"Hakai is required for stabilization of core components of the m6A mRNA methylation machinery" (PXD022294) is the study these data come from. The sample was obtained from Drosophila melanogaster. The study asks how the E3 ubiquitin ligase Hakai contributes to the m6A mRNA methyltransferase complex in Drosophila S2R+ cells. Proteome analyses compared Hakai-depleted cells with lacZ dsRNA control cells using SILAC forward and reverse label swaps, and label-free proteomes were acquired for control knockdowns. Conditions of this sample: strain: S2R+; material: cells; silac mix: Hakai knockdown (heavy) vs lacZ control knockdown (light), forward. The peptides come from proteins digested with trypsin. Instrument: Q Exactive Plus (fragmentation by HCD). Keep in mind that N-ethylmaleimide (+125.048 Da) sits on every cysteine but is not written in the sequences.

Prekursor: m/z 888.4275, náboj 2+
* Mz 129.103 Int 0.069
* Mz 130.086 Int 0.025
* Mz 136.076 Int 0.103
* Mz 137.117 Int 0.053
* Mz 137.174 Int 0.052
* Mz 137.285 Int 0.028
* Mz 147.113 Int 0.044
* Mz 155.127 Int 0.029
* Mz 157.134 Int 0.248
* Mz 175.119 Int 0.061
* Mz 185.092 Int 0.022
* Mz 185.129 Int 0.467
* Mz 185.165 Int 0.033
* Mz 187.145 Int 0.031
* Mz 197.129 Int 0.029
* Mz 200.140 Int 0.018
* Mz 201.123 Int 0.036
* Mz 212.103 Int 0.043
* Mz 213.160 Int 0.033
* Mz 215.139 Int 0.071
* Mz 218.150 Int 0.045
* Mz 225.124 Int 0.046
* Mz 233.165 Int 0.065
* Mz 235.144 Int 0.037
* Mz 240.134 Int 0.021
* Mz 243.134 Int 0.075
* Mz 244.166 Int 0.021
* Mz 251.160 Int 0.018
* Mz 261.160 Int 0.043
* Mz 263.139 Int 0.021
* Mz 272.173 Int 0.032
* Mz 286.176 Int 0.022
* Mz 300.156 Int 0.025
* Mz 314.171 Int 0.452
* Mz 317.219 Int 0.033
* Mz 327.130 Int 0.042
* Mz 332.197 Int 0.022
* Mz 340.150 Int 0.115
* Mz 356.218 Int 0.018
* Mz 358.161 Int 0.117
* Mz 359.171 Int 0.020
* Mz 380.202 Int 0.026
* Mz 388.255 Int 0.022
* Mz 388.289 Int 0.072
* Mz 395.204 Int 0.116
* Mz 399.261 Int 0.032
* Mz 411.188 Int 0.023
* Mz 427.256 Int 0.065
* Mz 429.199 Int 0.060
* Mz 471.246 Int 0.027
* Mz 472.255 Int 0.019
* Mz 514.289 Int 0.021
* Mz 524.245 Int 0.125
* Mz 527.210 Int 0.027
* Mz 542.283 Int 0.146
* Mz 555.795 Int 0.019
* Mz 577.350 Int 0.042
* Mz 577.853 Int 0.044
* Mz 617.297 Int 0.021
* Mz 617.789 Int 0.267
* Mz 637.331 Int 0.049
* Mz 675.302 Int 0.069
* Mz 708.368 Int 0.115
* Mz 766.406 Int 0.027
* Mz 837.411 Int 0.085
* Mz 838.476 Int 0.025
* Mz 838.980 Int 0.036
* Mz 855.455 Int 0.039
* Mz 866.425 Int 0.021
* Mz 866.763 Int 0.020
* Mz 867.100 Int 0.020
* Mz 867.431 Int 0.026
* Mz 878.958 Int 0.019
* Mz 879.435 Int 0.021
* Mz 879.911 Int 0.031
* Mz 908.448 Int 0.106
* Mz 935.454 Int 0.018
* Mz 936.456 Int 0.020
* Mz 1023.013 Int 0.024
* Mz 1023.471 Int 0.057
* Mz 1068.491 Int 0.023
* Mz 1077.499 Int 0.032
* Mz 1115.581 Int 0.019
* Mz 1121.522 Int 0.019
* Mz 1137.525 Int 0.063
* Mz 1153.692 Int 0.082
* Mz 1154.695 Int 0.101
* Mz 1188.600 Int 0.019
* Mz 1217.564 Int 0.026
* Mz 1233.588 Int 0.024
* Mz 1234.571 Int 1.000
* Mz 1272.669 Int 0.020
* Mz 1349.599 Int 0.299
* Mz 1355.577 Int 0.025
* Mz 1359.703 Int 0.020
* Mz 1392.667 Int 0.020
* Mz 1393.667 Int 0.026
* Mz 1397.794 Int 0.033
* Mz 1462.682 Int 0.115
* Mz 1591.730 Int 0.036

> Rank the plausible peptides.
1. ALELDPNN(deam)AEAIEGYR - 98%

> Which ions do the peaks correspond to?
136.076 -> imm(Y), 157.134 -> a2, 175.119 -> y1, 185.129 -> b2, 212.103 -> int. PN, 215.139 -> int. LE-CO, 225.124 -> int. LE-H2O, 243.134 -> int. LE, 286.176 -> a3, 300.156 -> int. IEG, 314.171 -> b3, 327.130 -> int. DPN, 340.150 -> int. ELD-H2O, 356.218 -> int. LEL, 358.161 -> int. ELD, 395.204 -> y3, 399.261 -> a4, 427.256 -> b4, 471.246 -> int. LELD, 514.289 -> a5, 524.245 -> y4, 527.210 -> int. PNN(deam)AE, 542.283 -> b5, 617.789 -> y11^2, 637.331 -> y5, 675.302 -> y12^2, 708.368 -> y6, 837.411 -> y7, 879.911 -> precursor-NH3^2, 908.448 -> y8, 1023.471 -> y9, 1068.491 -> b10, 1121.522 -> b11-H2O, 1137.525 -> y10, 1234.571 -> y11, 1349.599 -> y12, 1462.682 -> y13, 1591.730 -> y14